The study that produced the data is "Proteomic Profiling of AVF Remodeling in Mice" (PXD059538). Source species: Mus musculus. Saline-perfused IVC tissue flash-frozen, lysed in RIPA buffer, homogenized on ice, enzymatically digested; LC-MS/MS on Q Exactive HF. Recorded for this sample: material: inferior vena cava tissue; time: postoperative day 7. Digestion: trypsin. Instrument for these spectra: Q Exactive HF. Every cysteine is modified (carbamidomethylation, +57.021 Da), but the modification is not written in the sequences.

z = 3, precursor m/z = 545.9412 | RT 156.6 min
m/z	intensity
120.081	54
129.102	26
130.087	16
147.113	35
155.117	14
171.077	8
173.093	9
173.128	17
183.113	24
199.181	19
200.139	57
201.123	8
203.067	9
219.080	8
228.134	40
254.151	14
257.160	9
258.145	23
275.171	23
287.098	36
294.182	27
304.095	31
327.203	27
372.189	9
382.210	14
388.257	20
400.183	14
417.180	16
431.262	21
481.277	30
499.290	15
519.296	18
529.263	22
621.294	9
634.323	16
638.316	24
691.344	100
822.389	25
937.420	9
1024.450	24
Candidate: NLVTALSDMGDMLQK
Confidence: 0.99
Molecular formula: C68H118N18O24S2
Precursor error: +0.6 ppm
Source protein: Collagen alpha-1(XV) chain (Col15a1, O35206)
Location: 1112-1126
Ion assignments:
mz,ion
129.102,y1-H2O+
130.087,y1-NH3+
147.113,y1+
173.093,TA internal
173.128,VT-CO internal
183.113,VT-H2O internal
200.139,a2+
201.123,VT internal
203.067,SD internal
228.134,b2+
257.160,y2-H2O+
258.145,y2-NH3+
275.171,y2+
304.095,DMG internal
327.203,b3+
388.257,y3+
417.180,GDML internal
481.277,b5-H2O+
499.290,b5+
519.296,y4+
634.323,y5+
691.344,y6+
822.389,y7+
937.420,y8+
1024.450,y9+